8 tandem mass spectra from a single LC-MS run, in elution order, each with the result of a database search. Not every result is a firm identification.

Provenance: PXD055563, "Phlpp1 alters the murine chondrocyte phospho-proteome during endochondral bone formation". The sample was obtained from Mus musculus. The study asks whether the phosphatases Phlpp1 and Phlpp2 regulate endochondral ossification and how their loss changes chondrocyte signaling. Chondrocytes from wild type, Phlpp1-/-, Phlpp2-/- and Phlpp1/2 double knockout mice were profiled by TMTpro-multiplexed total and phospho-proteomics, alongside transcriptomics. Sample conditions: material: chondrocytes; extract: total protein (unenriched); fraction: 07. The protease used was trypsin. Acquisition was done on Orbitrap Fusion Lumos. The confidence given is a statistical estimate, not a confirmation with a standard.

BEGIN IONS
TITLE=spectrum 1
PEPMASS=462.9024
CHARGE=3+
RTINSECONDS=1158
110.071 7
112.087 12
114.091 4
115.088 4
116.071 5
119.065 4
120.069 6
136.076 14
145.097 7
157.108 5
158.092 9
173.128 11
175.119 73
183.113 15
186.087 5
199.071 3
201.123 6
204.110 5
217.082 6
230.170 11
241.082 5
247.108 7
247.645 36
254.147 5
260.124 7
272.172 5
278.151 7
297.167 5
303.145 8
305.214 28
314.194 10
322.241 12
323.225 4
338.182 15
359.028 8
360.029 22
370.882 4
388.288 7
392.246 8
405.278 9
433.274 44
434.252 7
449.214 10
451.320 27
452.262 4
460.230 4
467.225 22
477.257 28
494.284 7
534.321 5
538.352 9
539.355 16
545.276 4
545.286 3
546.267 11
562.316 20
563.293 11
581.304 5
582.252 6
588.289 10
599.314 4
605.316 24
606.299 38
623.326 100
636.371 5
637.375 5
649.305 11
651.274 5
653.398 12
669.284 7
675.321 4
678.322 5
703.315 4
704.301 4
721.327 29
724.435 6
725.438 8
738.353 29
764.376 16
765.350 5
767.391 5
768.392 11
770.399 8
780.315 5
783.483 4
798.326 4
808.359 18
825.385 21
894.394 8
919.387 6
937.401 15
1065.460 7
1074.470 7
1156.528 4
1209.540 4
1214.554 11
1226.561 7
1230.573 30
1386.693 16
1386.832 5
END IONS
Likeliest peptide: [TMTpro]-QESN[Deamidated]EYRR
P(correct): 99%
Competing matches: none found
Matched intensity: 53%
Ions assigned:
175.119: y(1)+
494.284: y(3)+
247.645: y(3)++
623.326: y(4)+
738.353: y(5)+
825.385: y(6)+
433.274: b(1)+
562.316: b(2)+
764.376: b(4)+
157.108: y(1)-H2O+
158.092: y(1)-NH3+
314.194: y(2)-NH3+
477.257: y(3)-NH3+
605.316: y(4)-H2O+
606.299: y(4)-NH3+
721.327: y(5)-NH3+
808.359: y(6)-NH3+
937.401: y(7)-NH3+
545.286: b(2)-NH3+
405.278: a(1)+
534.321: a(2)+
1386.693: prec+
199.071: internal ES-H2O
217.082: internal ES
449.214: internal EYR
112.087: immonium R-NH3
136.076: immonium Y
305.214: tag ion

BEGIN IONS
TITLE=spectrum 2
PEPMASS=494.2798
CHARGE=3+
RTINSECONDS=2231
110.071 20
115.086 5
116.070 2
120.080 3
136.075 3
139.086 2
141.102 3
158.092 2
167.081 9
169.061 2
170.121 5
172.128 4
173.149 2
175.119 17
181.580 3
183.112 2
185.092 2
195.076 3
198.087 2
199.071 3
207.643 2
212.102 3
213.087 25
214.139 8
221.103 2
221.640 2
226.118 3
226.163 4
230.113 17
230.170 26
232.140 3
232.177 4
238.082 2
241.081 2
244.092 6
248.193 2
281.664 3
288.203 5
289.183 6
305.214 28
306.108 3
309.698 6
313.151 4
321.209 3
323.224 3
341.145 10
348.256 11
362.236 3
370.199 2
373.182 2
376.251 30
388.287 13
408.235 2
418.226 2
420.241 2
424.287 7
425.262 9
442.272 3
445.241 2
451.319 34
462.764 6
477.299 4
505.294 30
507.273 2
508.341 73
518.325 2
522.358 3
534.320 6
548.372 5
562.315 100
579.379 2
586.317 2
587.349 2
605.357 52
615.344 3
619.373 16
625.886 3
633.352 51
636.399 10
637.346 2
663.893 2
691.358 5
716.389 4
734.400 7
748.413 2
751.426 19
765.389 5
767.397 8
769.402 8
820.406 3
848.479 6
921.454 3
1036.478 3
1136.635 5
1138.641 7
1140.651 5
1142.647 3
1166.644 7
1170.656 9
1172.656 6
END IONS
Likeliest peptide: [TMTpro]-AEGAPN[Deamidated]QGK[TMTpro]
P(correct): 99%
Competing matches: none found
Matched intensity: 59%
Ions assigned:
451.319: y(1)+
226.163: y(1)++
508.341: y(2)+
636.399: y(3)+
751.426: y(4)+
848.479: y(5)+
376.251: b(1)+
505.294: b(2)+
562.315: b(3)+
633.352: b(4)+
619.373: y(3)-NH3+
734.400: y(4)-NH3+
615.344: b(4)-H2O+
348.256: a(1)+
477.299: a(2)+
534.320: a(3)+
605.357: a(4)+
185.092: internal PN[Deamidated]-CO
213.087: internal PN[Deamidated]
226.118: internal GAP
244.092: internal N[Deamidated]Q
341.145: internal PN[Deamidated]Q
305.214: tag ion

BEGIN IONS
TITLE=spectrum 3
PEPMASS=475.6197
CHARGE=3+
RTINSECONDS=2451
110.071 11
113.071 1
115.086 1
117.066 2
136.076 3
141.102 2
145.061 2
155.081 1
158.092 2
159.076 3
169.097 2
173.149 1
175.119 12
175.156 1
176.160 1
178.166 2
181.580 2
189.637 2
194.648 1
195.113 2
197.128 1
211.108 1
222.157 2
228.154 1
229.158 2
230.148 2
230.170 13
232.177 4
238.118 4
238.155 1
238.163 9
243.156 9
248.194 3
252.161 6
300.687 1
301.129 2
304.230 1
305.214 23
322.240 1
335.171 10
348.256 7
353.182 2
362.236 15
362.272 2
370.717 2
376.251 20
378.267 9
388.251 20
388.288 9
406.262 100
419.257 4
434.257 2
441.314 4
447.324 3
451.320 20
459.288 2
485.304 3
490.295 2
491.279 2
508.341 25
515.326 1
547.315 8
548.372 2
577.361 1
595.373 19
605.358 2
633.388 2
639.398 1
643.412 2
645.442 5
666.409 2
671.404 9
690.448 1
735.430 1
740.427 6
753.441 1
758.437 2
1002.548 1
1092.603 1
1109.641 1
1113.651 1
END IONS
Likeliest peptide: [TMTpro]-TPPASASGK[TMTpro] selected as M+1
P(correct): 99%
Competing matches: none found
Matched intensity: 50%
Ions assigned:
451.320: y(1)+
508.341: y(2)+
595.373: y(3)+
666.409: y(4)+
753.441: y(5)+
406.262: b(1)+
671.404: b(4)+
758.437: b(5)+
577.361: y(3)-H2O+
735.430: y(5)-H2O+
485.304: b(2)-H2O+
740.427: b(5)-H2O+
378.267: a(1)+
643.412: a(4)+
117.066: internal SG-CO
141.102: internal PA-CO
145.061: internal SG
159.076: internal AS
169.097: internal PA
195.113: internal PP
353.182: internal PPAS
305.214: tag ion

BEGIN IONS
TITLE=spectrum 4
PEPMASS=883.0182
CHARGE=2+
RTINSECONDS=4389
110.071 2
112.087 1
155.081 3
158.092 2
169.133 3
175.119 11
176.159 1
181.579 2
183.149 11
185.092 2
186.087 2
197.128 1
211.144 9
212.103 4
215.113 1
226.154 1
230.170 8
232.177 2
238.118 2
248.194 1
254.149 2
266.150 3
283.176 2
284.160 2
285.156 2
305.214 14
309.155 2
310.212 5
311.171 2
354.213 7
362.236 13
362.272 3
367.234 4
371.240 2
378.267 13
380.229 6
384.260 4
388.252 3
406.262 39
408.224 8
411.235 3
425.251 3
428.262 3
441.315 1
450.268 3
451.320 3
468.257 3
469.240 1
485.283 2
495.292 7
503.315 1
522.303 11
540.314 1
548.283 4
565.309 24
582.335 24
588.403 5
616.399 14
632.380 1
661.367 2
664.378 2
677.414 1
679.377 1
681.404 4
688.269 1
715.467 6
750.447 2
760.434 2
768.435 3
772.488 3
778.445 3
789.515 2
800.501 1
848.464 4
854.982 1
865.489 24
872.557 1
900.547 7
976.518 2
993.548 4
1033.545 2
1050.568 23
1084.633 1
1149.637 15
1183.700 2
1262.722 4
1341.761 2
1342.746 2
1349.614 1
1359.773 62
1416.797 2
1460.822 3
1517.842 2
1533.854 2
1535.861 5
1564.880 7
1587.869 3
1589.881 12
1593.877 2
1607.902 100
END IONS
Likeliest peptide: [TMTpro]-TPIVGQPSVPGGPVR
P(correct): 75%
Competing matches: none found
Ions assigned:
175.119: y(1)+
371.240: y(3)+
428.262: y(4)+
485.283: y(5)+
582.335: y(6)+
681.404: y(7)+
768.435: y(8)+
865.489: y(9)+
993.548: y(10)+
1050.568: y(11)+
1149.637: y(12)+
1262.722: y(13)+
1359.773: y(14)+
406.262: b(1)+
503.315: b(2)+
616.399: b(3)+
715.467: b(4)+
772.488: b(5)+
900.547: b(6)+
1084.633: b(8)+
1183.700: b(9)+
158.092: y(1)-NH3+
354.213: y(3)-NH3+
411.235: y(4)-NH3+
468.257: y(5)-NH3+
565.309: y(6)-NH3+
664.378: y(7)-NH3+
848.464: y(9)-NH3+
976.518: y(10)-NH3+
1033.545: y(11)-NH3+
1341.761: y(14)-H2O+
1342.746: y(14)-NH3+
378.267: a(1)+
588.403: a(3)+
872.557: a(6)+
155.081: internal PG
169.133: internal VP-CO
183.149: internal PI-CO
185.092: internal PS
186.087: internal GQ
197.128: internal VP
211.144: internal PI
212.103: internal PGG
254.149: internal VPG
266.150: internal PSV-H2O
284.160: internal PSV
285.156: internal VGQ
309.155: internal PGGP
310.212: internal PIV
311.171: internal VPGG
367.234: internal PIVG
408.224: internal PGGPV
495.292: internal PIVGQ
112.087: immonium R-NH3
305.214: tag ion

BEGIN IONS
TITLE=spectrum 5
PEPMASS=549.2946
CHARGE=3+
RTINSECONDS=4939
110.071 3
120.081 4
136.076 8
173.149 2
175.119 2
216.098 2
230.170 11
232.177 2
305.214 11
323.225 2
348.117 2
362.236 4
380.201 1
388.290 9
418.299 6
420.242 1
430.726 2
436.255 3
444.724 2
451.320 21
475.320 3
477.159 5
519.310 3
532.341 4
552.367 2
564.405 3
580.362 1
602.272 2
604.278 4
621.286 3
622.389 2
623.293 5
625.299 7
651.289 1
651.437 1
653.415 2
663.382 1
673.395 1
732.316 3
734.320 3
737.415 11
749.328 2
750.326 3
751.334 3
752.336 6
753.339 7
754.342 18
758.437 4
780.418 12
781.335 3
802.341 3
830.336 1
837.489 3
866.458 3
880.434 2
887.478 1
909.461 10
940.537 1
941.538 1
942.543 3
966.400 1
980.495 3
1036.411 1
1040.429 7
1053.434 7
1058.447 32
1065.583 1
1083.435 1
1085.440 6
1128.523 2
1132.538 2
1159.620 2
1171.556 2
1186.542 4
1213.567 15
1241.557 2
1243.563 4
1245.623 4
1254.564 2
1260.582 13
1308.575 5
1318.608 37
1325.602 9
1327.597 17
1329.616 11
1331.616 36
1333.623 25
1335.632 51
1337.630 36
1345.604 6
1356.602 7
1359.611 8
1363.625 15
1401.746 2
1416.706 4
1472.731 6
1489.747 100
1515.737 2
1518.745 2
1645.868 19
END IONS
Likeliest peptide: [TMTpro]-GLFDEYGSK[TMTpro] with a sodium ion in place of a proton (+21.982 Da); the site is not settled
P(correct): 40%
Competing matches: none found
Ions assigned:
451.320: y(1)+
758.437: y(4)+
909.461: y(5)+
1171.556: y(7)+
362.236: b(1)+
475.320: b(2)+
622.389: b(3)+
737.415: b(4)+
1645.868: prec+
120.081: immonium F
136.076: immonium Y
305.214: tag ion

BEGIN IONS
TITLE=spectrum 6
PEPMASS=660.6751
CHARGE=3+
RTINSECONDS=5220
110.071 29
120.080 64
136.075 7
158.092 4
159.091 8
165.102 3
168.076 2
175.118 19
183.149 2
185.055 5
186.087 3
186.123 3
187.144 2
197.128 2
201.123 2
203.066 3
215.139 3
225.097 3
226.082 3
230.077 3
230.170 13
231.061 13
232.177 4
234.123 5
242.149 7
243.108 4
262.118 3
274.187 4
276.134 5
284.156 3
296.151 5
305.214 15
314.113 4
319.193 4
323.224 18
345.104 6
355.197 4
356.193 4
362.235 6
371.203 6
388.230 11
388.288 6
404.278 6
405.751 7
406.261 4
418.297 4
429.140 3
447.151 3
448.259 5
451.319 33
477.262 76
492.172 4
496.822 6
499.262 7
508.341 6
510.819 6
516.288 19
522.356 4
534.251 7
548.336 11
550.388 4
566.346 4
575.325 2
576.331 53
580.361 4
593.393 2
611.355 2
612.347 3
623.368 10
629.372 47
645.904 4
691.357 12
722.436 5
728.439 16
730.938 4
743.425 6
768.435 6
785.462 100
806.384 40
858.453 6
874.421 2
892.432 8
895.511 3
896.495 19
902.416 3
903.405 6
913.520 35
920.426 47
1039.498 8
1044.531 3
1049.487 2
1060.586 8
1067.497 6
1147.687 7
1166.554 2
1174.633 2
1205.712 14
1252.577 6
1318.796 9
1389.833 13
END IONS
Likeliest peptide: [TMTpro]-GDVN[Deamidated]DNFQGVLQNVR
P(correct): 99%
Competing matches: none found
Matched intensity: 68%
Ions assigned:
175.118: y(1)+
274.187: y(2)+
388.230: y(3)+
516.288: y(4)+
629.372: y(5)+
728.439: y(6)+
785.462: y(7)+
913.520: y(8)+
1060.586: y(9)+
1174.633: y(10)+
362.235: b(1)+
477.262: b(2)+
576.331: b(3)+
691.357: b(4)+
806.384: b(5)+
920.426: b(6)+
1067.497: b(7)+
1252.577: b(9)+
158.092: y(1)-NH3+
371.203: y(3)-NH3+
499.262: y(4)-NH3+
612.347: y(5)-NH3+
768.435: y(7)-NH3+
896.495: y(8)-NH3+
902.416: b(6)-H2O+
903.405: b(6)-NH3+
1049.487: b(7)-H2O+
548.336: a(3)+
892.432: a(6)+
1039.498: a(7)+
186.087: internal QG
203.066: internal N[Deamidated]D-CO
230.077: internal DN
231.061: internal N[Deamidated]D
234.123: internal NF-CO
242.149: internal LQ
243.108: internal QN
262.118: internal NF
276.134: internal FQ
345.104: internal N[Deamidated]DN
356.193: internal LQN
492.172: internal N[Deamidated]DNF
120.080: immonium F
305.214: tag ion

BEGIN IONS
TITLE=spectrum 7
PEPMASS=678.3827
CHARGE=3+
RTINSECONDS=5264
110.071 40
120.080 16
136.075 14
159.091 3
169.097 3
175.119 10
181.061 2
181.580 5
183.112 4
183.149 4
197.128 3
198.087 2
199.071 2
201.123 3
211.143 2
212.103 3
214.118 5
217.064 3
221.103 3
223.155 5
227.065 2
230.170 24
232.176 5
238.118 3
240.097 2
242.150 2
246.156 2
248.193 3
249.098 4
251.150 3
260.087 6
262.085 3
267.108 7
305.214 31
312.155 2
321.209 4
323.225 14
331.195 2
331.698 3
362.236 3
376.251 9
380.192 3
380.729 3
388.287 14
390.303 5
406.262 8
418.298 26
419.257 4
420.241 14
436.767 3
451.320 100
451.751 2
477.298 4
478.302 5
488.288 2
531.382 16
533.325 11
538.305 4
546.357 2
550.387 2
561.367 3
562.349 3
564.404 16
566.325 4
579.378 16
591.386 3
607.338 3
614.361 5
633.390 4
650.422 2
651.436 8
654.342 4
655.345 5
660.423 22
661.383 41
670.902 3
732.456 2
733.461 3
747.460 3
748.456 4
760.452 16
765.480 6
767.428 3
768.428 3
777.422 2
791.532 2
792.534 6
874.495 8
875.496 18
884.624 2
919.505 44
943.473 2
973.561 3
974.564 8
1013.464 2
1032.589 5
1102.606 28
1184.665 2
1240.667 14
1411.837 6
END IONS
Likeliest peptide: [TMTpro]-LLESGDLSM[Oxidation]NSIK[TMTpro] selected as M+2
P(correct): 99%
Competing matches: none found
Matched intensity: 35%
Ions assigned:
451.320: y(1)+
564.404: y(2)+
651.436: y(3)+
765.480: y(4)+
418.298: b(1)+
531.382: b(2)+
660.423: b(3)+
747.460: b(4)+
919.505: b(6)+
1032.589: b(7)+
748.456: y(4)-NH3+
390.303: a(1)+
260.087: internal SGD
305.214: tag ion

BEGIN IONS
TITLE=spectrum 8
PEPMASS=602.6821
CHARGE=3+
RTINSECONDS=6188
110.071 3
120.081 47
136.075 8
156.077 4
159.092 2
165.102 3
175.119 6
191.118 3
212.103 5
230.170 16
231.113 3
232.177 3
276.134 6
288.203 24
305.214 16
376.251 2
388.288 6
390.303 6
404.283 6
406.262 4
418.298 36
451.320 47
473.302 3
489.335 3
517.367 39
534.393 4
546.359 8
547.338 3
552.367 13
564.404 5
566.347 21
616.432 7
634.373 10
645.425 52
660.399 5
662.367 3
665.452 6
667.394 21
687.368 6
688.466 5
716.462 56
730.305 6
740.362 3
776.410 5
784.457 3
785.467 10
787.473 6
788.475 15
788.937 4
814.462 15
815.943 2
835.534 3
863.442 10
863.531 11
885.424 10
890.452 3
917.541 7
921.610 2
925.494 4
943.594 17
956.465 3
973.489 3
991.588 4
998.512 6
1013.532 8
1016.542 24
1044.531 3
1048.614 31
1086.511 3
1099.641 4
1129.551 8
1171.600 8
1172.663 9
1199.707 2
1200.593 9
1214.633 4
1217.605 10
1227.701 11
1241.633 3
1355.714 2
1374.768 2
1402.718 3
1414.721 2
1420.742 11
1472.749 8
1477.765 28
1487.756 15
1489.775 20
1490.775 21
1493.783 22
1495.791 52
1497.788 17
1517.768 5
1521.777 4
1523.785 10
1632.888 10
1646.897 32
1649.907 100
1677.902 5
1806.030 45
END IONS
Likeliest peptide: [TMTpro]-LVQAFQFTDK[TMTpro] selected as M+1
P(correct): 90%
Competing matches: none found
Matched intensity: 31%
Ions assigned:
451.320: y(1)+
566.347: y(2)+
667.394: y(3)+
814.462: y(4)+
418.298: b(1)+
517.367: b(2)+
645.425: b(3)+
716.462: b(4)+
863.531: b(5)+
991.588: b(6)+
925.494: y(5)-NH3+
390.303: a(1)+
688.466: a(4)+
835.534: a(5)+
120.081: immonium F
305.214: tag ion